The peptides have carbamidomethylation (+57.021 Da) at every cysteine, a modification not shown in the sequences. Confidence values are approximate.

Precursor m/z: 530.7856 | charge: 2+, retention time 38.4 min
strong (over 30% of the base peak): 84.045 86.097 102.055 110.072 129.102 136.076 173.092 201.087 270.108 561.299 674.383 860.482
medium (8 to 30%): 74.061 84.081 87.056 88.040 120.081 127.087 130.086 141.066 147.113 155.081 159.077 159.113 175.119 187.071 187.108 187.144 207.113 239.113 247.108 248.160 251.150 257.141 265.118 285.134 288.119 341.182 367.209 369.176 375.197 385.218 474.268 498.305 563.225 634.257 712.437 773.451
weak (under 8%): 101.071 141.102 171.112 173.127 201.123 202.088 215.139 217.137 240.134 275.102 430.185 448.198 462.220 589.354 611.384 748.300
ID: AESVLSVAER (very strong, 99%)
Theoretical neutral mass: 1059.5560 Da
Mass error: +0.6 ppm
Matched intensity: 52%
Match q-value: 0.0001
Source protein: Methyl-accepting chemotaxis protein (MXAN_6027, Q1CZL1)
Protein positions: 308-317
Measured neutral mass: 1059.557 Da
Assignments: 84.045 = imm(E-H2O), 86.097 = imm(L/I), 102.055 = imm(E), 159.113 = SV-CO internal, 171.112 = VA internal, 173.092 = a2, 173.127 = LS-CO internal, 175.119 = y1, 187.108 = SV internal, 201.087 = b2, 201.123 = LS internal, 270.108 = b3-H2O, 288.119 = b3, 369.176 = b4-H2O, 375.197 = y3, 474.268 = y4, 561.299 = y5, 674.383 = y6, 773.451 = y7, 860.482 = y8
Another precursor seems to contribute: HFYDANETILHTK, charge 3, m/z 530.26; its peaks: 147.113 = y1, 248.160 = y2, 285.134 = b2, 385.218 = y3, 448.198 = b3, 498.305 = y4, 563.225 = b4, 611.384 = y5, 712.437 = y6, 748.300 = b6

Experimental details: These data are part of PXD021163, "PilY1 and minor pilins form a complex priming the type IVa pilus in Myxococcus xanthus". The sample under study is from Myxococcus xanthus DK 1622. Sample details: strain: DK1622 derivative. Enzyme used for proteolysis: trypsin. Instrument of acquisition: Q Exactive.